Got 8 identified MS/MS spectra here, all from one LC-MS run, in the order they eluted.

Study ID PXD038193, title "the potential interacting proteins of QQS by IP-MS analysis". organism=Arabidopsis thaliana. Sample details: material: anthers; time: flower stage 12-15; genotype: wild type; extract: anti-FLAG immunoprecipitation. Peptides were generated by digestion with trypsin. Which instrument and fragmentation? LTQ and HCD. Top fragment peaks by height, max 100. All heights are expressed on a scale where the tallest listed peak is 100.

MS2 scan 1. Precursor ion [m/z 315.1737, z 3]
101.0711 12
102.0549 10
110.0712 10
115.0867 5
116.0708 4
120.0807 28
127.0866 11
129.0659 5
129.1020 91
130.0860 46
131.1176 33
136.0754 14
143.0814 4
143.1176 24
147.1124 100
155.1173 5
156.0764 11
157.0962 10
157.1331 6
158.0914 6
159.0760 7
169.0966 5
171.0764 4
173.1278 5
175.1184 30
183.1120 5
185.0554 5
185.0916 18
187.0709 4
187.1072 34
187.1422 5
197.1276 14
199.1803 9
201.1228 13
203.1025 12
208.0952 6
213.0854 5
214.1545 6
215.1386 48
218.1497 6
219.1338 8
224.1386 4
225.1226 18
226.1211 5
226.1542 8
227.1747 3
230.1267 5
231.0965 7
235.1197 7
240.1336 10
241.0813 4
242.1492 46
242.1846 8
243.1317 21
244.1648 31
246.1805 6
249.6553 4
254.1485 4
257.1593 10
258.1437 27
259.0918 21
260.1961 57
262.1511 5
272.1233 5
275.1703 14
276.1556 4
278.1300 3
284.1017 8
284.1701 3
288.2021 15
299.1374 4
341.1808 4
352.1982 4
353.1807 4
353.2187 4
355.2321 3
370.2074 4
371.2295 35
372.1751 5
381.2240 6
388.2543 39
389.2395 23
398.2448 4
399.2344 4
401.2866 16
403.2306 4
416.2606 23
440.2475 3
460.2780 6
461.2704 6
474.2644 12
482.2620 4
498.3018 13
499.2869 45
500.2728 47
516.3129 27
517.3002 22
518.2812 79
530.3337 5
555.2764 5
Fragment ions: y1 +K at 147.11 | y2 +E at 276.16 | y3 +I at 389.24 | b2 +KP at 226.15 | b3 +D at 341.18 | b4 +V at 440.25 | b5 +D at 555.28 | y1-H2O at 129.10 | y1-NH3 at 130.09 | y2-H2O at 258.14 | y3-H2O at 371.23 | immonium E at 102.05
Top candidate: KPDVDIEK, highly likely, 85% or ISPEELQK, less likely, 10%

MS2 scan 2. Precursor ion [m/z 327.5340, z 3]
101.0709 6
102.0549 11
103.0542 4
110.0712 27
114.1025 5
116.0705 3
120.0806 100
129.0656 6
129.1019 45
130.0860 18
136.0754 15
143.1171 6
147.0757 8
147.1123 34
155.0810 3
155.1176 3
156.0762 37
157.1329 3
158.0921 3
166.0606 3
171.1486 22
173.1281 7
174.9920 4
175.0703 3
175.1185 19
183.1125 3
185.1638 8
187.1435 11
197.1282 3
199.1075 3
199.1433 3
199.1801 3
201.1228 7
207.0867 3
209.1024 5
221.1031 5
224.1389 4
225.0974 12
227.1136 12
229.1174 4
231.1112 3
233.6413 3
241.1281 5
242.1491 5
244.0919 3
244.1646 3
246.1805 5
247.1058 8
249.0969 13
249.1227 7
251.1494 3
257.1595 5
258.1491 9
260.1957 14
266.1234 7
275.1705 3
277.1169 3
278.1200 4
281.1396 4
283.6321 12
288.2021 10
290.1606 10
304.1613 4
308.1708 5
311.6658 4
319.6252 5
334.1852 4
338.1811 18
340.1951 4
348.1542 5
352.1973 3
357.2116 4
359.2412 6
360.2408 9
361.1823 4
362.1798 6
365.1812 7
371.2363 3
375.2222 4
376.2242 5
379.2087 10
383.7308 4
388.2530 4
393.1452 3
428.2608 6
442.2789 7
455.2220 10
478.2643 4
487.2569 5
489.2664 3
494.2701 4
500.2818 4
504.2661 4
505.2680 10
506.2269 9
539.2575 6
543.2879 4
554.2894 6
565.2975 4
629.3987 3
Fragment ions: y1 +K at 147.11 | y2 +Q at 275.17 | y3 +I at 388.25 | y4 2+ +V at 244.16 | y6 +AA at 629.40 | y7 2+ +H at 383.73 | b3 +TIH at 352.20 | b5 +AA at 494.27 | y1-H2O at 129.10 | y1-NH3 at 130.09 | y2-H2O at 257.16 | b2-H2O at 197.13 | b3-H2O at 334.19 | a2 at 187.14 | immonium Q at 101.07 | immonium H at 110.07
Top candidate: TIHAAVIQK, almost certain, 99%

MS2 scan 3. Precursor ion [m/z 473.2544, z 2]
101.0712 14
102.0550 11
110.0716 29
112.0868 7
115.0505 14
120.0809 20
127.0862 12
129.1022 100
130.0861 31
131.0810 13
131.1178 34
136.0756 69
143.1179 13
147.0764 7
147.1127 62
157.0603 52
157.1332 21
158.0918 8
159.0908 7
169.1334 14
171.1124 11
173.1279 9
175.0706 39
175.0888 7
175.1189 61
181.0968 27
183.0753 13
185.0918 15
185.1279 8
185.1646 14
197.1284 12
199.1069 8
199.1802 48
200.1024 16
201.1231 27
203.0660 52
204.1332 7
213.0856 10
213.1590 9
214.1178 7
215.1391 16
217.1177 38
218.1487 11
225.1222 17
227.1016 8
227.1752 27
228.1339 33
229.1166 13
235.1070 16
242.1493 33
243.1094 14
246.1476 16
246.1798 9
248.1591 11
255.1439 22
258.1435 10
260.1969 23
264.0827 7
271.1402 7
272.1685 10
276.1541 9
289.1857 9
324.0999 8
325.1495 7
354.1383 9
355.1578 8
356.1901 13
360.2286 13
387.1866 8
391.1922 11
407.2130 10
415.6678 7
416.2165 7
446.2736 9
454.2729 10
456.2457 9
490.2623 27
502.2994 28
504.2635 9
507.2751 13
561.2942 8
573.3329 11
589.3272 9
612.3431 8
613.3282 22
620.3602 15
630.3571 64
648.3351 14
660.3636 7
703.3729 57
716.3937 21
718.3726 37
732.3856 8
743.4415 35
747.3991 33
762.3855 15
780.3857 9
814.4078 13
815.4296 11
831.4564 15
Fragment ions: y1 +K at 147.11 | y2 +A at 218.15 | y3 +A at 289.19 | y4 +A at 360.23 | y6 +NV at 573.33 | y7 +G at 630.36 | y8 +L at 743.44 | b2 +SD at 203.07 | y1-H2O at 129.10 | y1-NH3 at 130.09 | y2-NH3 at 201.12 | y7-NH3 at 613.33 | b4-H2O at 355.16 | a2 at 175.07
Top candidate: SDLGNVAAAK, highly likely, 95%

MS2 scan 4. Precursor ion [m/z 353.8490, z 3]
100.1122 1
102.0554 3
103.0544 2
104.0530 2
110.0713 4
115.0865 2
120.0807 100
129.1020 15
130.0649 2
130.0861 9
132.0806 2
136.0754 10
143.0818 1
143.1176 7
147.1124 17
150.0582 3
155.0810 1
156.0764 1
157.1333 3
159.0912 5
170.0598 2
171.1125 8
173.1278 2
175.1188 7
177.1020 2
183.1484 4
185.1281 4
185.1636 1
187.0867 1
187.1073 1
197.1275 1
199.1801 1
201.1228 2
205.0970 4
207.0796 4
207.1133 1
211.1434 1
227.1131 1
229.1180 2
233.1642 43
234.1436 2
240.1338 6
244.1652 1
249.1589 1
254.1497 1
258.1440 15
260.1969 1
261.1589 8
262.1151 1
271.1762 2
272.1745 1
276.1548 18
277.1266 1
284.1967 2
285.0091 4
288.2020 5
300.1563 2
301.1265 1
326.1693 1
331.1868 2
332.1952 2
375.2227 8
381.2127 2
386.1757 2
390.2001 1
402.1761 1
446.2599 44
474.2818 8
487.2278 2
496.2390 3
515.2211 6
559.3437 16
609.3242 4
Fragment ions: y1 +R at 175.12 | y2 +I at 288.20 | y3 +W at 474.28 | b3 +DRN at 386.18 | b4 +E at 515.22 | y2-NH3 at 271.18 | a4 at 487.23 | immonium E at 102.06 | immonium W at 159.09
Top candidate: DRNEAWIR, highly likely, 90%

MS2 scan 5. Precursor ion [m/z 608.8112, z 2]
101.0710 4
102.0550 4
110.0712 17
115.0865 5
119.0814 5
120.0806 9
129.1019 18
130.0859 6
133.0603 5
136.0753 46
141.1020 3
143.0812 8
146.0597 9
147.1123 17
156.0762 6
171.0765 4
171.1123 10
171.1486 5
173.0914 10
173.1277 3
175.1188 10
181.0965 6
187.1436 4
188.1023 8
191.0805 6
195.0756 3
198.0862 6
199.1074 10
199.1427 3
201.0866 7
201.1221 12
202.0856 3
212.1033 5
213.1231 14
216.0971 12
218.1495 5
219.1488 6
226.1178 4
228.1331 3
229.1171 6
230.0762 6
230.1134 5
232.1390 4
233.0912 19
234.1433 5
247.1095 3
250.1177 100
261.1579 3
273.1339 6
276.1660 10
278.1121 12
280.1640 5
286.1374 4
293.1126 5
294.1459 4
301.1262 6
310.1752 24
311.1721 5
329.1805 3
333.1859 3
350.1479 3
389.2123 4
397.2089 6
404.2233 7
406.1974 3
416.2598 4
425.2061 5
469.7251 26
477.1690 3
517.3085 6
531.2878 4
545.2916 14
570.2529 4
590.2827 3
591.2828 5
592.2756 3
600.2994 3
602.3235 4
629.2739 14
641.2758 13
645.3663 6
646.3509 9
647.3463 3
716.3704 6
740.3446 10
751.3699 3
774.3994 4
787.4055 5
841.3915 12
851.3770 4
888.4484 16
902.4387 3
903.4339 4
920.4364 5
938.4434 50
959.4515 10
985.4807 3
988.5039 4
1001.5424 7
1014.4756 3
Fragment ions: y1 +R at 175.12 | y3 +SA at 333.19 | y4 +A at 404.22 | y5 +L at 517.31 | y6 +Q at 645.37 | y7 +E at 774.40 | y8 +N at 888.45 | y9 +L at 1001.54 | b2 +NT at 216.10 | b3 +L at 329.18 | b2-H2O at 198.09 | b3-H2O at 311.17 | b4-H2O at 425.21 | a2 at 188.10 | p-NH3 2+ at 600.30 | immonium Q at 101.07 | immonium E at 102.06
Top candidate: NTLNEQLASAR, highly likely, 90%
Likely also present: NYPTVSEDYK, charge 2, m/z 608.28; its peaks: y1 at 147.11 | b2 at 278.11 | y2 at 310.18 | y5 at 641.28 | y6 at 740.34 | y7 at 841.39 | y8 at 938.44

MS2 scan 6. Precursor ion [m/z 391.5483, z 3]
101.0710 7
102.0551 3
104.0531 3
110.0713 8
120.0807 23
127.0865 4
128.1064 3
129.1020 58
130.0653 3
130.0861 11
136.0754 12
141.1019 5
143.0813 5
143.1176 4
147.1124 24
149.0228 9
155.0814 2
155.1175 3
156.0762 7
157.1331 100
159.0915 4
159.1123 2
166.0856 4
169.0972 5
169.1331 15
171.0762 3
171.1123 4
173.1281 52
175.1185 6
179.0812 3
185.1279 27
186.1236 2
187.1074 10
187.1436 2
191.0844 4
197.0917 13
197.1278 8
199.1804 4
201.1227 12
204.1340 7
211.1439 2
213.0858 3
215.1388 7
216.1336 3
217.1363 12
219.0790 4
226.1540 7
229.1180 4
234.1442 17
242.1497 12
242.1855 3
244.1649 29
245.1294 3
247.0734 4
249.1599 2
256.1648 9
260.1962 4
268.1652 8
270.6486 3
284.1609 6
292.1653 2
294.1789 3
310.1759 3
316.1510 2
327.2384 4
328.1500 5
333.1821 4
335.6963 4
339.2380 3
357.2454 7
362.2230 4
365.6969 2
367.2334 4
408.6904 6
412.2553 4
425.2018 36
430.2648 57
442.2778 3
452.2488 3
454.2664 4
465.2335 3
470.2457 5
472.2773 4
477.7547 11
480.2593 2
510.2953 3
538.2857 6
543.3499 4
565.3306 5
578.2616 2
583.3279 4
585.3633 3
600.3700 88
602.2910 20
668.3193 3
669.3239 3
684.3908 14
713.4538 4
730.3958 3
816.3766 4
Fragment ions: y1 +K at 147.11 | y2 +G at 204.13 | y5 +PDW at 602.29 | y6 2+ +K at 365.70 | b2 +TV at 201.12 | y1-H2O at 129.10 | y1-NH3 at 130.09 | y2-H2O at 186.12 | y2-NH3 at 187.11 | y8-H2O 2+ at 477.75 | a2 at 173.13 | immonium E at 102.06 | immonium W at 159.09
Top candidate: TVELKPDWGK, almost certain, 99%

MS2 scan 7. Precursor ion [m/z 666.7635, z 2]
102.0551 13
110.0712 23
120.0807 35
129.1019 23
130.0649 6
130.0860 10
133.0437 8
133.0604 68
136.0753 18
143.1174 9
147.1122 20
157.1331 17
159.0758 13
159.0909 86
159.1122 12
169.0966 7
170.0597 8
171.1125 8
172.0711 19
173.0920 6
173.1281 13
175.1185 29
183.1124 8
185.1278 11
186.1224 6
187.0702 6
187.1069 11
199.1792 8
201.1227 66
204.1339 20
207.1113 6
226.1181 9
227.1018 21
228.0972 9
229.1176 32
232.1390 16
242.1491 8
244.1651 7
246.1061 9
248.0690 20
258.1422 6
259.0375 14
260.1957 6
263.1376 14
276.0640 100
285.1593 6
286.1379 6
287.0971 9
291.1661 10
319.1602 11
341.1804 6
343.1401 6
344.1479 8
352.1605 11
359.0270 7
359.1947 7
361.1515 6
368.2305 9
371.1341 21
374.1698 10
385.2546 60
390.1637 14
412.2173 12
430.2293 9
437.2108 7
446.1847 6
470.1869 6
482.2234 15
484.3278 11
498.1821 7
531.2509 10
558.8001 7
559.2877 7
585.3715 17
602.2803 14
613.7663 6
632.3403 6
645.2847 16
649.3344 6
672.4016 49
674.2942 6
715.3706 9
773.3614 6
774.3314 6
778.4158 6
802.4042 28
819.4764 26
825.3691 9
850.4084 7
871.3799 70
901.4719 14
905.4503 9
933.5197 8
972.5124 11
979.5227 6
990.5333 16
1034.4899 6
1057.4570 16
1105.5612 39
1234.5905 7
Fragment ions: y1 +K at 147.11 | y2 +G at 204.13 | y3 +D at 319.16 | y4 +Y at 482.22 | y5 +Y at 645.28 | y6 +E at 774.33 | y7 +P at 871.38 | y8 +W at 1057.46 | b2 +DC(+57.02) at 276.06 | y1-H2O at 129.10 | y1-NH3 at 130.09 | y2-H2O at 186.12 | y2-NH3 at 187.11 | a2 at 248.07 | internal PEY at 390.16 | immonium E at 102.06 | immonium C(cam) at 133.04 | immonium Y at 136.08 | immonium W at 159.09
Top candidate: DC(+57.02)WPEYYDGK, almost certain, 99%
Likely also present: VEDGNFSTVPLR, charge 2, m/z 667.34; its peaks: y1 at 175.12 | b2 at 229.12 | y3 at 385.25 | y5 at 585.37 | y6 at 672.40 | y9 at 990.53 | y10 at 1105.56

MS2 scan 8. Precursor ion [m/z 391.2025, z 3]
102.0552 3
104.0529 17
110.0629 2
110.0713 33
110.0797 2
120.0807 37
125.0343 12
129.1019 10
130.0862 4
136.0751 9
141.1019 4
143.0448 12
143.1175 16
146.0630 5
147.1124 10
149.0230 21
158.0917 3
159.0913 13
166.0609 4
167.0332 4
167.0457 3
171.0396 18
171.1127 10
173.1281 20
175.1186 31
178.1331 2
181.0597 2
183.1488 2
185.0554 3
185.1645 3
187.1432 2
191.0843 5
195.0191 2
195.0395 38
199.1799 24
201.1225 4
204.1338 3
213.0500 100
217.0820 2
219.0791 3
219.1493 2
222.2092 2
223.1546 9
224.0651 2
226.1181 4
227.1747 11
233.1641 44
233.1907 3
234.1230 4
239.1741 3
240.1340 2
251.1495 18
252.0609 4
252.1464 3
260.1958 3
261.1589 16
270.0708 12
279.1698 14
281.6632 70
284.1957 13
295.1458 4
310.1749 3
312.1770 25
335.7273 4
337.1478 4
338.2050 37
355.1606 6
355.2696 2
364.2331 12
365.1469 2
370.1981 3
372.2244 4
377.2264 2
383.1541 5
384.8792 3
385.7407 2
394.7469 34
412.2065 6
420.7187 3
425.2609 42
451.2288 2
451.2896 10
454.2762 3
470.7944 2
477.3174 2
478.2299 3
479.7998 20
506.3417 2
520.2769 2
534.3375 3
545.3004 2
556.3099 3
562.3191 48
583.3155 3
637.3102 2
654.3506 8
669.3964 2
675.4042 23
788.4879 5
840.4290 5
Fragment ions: y1 +K at 147.11 | y2 +G at 204.13 | y4 +HL at 454.28 | y5 +E at 583.32 | y6 +A at 654.35 | y7 +W at 840.43 | y7 2+ at 420.72 | b2 +MS at 219.08 | y1-H2O at 129.10 | y1-NH3 at 130.09 | y7-NH3 2+ at 412.21 | a2 at 191.08 | immonium E at 102.06 | immonium M at 104.05 | immonium H at 110.07 | immonium W at 159.09
Top candidate: MSLWAEHLGK, highly likely, 90%